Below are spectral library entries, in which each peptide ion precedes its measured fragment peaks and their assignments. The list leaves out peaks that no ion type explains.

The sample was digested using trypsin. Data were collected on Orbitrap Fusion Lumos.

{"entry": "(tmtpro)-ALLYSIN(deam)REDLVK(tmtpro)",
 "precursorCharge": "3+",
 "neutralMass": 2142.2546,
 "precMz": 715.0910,
 "mz": [305.214, 376.251, 451.319, 489.331, 532.325, 532.826, 550.389, 589.837, 602.418, 618.867, 663.471, 740.902, 762.909, 765.484, 1080.624],
 "intensity": [22.1, 18.7, 100.0, 15.2, 15.7, 17.4, 16.0, 22.7, 19.0, 7.6, 14.0, 18.0, 23.2, 12.4, 8.5],
 "label": ["whole tag", "b1", "y1", "b2", "y6(2+)", "y6(2+) iso1", "y2", "y7(2+)", "b3", "b8(2+)", "y3", "b10(2+)", "y10-NH3(2+)", "b4", "b7"]}
Posterior probability: 99%

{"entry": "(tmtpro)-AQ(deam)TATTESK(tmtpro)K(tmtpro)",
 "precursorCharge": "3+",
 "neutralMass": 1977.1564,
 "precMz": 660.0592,
 "mz": [305.214, 348.257, 376.251, 451.319, 485.832, 505.295, 550.353, 606.340, 677.377, 686.917, 737.439, 750.430, 764.431, 778.425, 801.963, 1008.517, 1099.702, 1200.742, 1301.788],
 "intensity": [78.4, 24.5, 94.9, 100.0, 63.6, 95.6, 25.8, 56.8, 77.5, 35.8, 41.5, 21.3, 33.4, 45.5, 71.6, 42.1, 24.9, 37.9, 38.0],
 "label": ["whole tag", "a1", "b1", "y1", "y3(2+)", "b2", "y4(2+)", "b3", "b4", "y7(2+)", "y8(2+)", "a5", "b9(2+)", "b5", "y9(2+)", "b7", "y4", "y5", "y6"]}
Posterior probability: 99%

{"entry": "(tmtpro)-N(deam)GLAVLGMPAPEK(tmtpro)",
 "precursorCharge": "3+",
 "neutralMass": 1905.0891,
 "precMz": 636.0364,
 "mz": [305.213, 330.206, 339.211, 414.252, 420.242, 423.254, 451.319, 562.352, 580.364, 590.345, 661.382, 677.413, 732.453, 748.451, 760.450, 845.504, 873.533, 930.556, 1033.599, 1061.601],
 "intensity": [14.6, 7.1, 86.2, 6.1, 10.7, 7.6, 54.6, 11.5, 24.7, 24.4, 89.9, 100.0, 7.8, 16.5, 80.9, 35.6, 11.0, 43.8, 6.7, 11.6],
 "label": ["whole tag", "y3-H2O(2+)", "y3(2+)", "y5-H2O(2+)", "b1", "y5(2+)", "y1", "a3", "y2", "b3", "b4", "y3", "a5", "y4", "b5", "y5", "b6", "b7", "a8", "b8"]}
Posterior probability: 99%

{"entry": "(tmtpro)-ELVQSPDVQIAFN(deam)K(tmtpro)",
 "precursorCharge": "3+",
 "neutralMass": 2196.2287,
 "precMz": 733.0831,
 "mz": [305.215, 451.320, 566.346, 646.406, 713.415, 784.453, 897.536, 1073.578],
 "intensity": [14.1, 69.9, 55.0, 41.1, 74.7, 100.0, 26.2, 21.8],
 "label": ["whole tag", "y1", "y2", "b3", "y3", "y4", "y5", "b7"]}
Posterior probability: 99%

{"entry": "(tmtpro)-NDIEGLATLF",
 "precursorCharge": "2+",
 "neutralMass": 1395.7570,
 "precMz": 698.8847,
 "mz": [419.257, 534.284, 647.367, 776.408, 815.424, 833.430, 918.520, 946.512, 1017.552, 1100.589, 1118.599],
 "intensity": [2.9, 31.3, 23.9, 24.0, 2.8, 100.0, 7.1, 15.1, 10.3, 22.3, 3.5],
 "label": ["b1", "b2", "b3", "b4", "b5-H2O", "b5", "a6", "b6", "b7", "b8-H2O", "b8"]}
Posterior probability: 99%